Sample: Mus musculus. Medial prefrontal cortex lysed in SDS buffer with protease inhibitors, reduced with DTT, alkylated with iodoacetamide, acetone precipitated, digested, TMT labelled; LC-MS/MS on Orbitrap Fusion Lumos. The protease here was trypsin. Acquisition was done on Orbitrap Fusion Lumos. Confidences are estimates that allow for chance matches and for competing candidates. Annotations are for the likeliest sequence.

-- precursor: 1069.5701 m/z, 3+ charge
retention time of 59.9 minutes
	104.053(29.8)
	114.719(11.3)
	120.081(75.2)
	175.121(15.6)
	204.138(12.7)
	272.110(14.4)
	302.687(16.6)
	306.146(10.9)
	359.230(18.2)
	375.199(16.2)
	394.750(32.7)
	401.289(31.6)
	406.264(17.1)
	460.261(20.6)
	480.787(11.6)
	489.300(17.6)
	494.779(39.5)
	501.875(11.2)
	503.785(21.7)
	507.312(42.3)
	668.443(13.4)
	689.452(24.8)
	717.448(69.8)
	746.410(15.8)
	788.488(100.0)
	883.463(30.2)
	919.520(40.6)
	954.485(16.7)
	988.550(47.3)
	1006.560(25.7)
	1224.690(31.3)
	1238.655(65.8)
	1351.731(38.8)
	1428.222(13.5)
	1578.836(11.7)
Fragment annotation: {"175.121": "y1+ +R", "401.289": "y3+ +LL", "746.410": "y6+ +TED", "883.463": "y7+ +H", "1238.655": "y11+", "1351.731": "y12+ +L", "406.264": "b1+ +(tmtpro)-T", "507.312": "b2+ +T", "717.448": "b4+ +PI", "788.488": "b5+ +A", "919.520": "b6+ +M", "1006.560": "b7+ +S", "489.300": "b2-H2O+", "988.550": "b7-H2O+", "689.452": "a4+", "306.146": "int(SFA)", "104.053": "M immonium", "120.081": "F immonium"}
Peptide call: (tmtpro)-TTPIAMSFAQFENILGINAHTEDLLR 99%
PTMs: a TMTpro tag on the N-terminus
Formula: C137[13C]7H229N35[15N]2O43S
Matched intensity: 69%
Cleavages seen: 12 of 25
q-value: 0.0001
Species: Mus musculus
Order not shown by the fragments: P3-I4, F8-I14, G16-A19, T21-D23